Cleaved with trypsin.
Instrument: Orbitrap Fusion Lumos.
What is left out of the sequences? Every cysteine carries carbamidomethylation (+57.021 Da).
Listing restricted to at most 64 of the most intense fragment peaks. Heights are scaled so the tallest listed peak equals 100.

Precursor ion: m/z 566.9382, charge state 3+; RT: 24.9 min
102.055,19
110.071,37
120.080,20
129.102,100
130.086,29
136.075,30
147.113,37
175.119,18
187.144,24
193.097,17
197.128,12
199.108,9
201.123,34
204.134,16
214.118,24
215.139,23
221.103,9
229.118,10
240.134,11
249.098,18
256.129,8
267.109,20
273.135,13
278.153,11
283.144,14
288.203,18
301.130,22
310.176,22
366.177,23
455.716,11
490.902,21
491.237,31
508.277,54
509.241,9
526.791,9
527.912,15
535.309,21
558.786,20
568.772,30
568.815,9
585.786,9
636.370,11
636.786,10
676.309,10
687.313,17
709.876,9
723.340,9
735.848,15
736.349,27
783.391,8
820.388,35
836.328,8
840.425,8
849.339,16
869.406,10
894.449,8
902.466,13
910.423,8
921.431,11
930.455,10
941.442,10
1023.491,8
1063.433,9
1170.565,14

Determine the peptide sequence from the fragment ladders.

At charge 3+, a precursor m/z of 566.9382 gives a neutral mass of 1697.793 Da.

Take water plus a proton (19.018) as the start and read the y series from the C-terminus:
y1 147.113: +128.095 = K
y2 310.176: +163.063 = Y
y4 508.277: +198.101 = perhaps P + T (order unknown)
y5 636.370: +128.093 = K
y7 894.449: +258.079 = possibly E + E
y8 1023.491: +129.042 = E
y9 1170.565: +147.074 = F
Gap between the last y ion and the whole peptide (MH+): 528.24 = residues left unassigned

b ions in order from the N-terminus, measured from a proton (1.007):
b2 229.118: +228.111 = perhaps D + L/I, or E + V, or M + P (order unknown)
b3 366.177: +137.059 = H
b5 676.309: +310.132 = perhaps F + Y (order unknown)
b(n) 1063.433: +387.124 = residues left unassigned

Between the cleavages of b 366.177 and y 1170.565, by the precursor mass: 163.07 = Y

Partial sequence: [gap 228.111]HYFE[gap 258.079]K[gap 198.101]YK.

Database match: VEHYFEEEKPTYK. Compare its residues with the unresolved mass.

228.111 = VE (calculated 228.111)
258.079 = EE (calculated 258.085)
198.101 = PT (calculated 198.100)
The peptide's calculated mass is 1697.794 Da.

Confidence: confident, 99%
Assignments:
- 147.113: y1+
- 310.176: y2+
- 508.277: y4+
- 636.370: y5+
- 894.449: y7+
- 1023.491: y8+
- 1170.565: y9+
- 585.786: y9++
- 735.848: y11++
- 490.902: y11+++
- 229.118: b2+
- 366.177: b3+
- 676.309: b5+
- 1063.433: b8+
- 129.102: y1-H2O+
- 130.086: y1-NH3+
- 201.123: a2+
- 102.055: E immonium
- 110.071: H immonium
- 120.080: F immonium
- 136.075: Y immonium
- 491.237: y11+++ isotope
- 736.349: y11++ isotope